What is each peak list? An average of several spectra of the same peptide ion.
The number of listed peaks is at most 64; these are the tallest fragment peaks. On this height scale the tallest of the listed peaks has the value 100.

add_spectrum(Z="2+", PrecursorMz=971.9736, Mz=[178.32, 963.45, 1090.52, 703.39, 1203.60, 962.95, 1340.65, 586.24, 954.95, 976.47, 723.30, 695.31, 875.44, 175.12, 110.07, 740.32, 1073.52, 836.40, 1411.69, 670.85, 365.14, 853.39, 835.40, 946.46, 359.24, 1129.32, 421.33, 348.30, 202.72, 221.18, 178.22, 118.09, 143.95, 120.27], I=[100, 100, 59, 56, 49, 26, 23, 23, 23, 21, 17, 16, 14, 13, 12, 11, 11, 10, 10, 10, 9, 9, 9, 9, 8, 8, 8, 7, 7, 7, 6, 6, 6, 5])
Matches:
1) QSTTNAHINTGDGVGMAIR: firm, 99%
Intensity explained: 70% | Taxon: Escherichia coli
Fragment assignments: 110.07 = immonium H | 175.12 = y1 | 359.24 = y3 | 586.24 = b6-NH3 | 670.85 = y13^2 | 703.39 = y7 | 723.30 = b7-NH3 | 740.32 = b7 | 835.40 = b8-H2O | 836.40 = b8-NH3 | 853.39 = b8 | 875.44 = y9 | 962.95 = precursor-H2O^2 | 963.45 = precursor-NH3^2 | 976.47 = y10 | 1073.52 = y11-NH3 | 1090.52 = y11 | 1203.60 = y12 | 1340.65 = y13 | 1411.69 = y14

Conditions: The biological source of the sample is Escherichia coli. Frag. method: HCD.